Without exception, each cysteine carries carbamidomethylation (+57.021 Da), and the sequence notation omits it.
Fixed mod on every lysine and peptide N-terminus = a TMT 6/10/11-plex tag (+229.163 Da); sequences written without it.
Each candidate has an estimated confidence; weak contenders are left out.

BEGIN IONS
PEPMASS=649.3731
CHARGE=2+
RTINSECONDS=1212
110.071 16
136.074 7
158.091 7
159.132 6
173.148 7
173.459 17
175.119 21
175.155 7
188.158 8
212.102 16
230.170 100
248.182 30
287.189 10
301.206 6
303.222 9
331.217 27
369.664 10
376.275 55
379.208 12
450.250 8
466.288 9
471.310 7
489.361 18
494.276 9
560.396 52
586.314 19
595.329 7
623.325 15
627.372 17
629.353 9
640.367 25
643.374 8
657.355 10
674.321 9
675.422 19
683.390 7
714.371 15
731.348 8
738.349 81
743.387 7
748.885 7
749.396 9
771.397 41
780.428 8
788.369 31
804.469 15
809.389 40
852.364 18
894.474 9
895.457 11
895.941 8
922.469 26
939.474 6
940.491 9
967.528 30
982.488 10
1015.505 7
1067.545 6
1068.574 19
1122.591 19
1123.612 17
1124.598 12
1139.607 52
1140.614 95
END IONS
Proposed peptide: TYEDAIK (secure)
PTMs: only the fixed ones
Mass error: -1.1 ppm
Bond coverage: 6 of 6
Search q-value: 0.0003
Stretches of unproven order: none
Fragment ions: 136.07 (immonium Y), 230.17 (cleaved tag), 303.22 (a1), 331.22 (b1), 376.28 (y1), 466.29 (a2), 489.36 (y2), 494.28 (b2), 560.40 (y3), 595.33 (a3), 623.33 (b3), 640.37 (prec-18^2+), 675.42 (y4), 738.35 (b4), 804.47 (y5), 809.39 (b5), 894.47 (a6), 922.47 (b6), 967.53 (y6)
Looks chimeric with: GGQGGAGGPGGLGGPM[+15.9949]DFGR, 3+, precursor 649.65. Ions: 175.12 (y1), 379.21 (y3), 586.31 (b5), 657.36 (b6), 714.37 (b7), 771.40 (b8), 852.36 (y8), 982.49 (b11)

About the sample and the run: Organism: Arabidopsis thaliana. The sample: material: seedling. Digestion was done with trypsin. Recorded with HCD fragmentation (instrument: Q Exactive).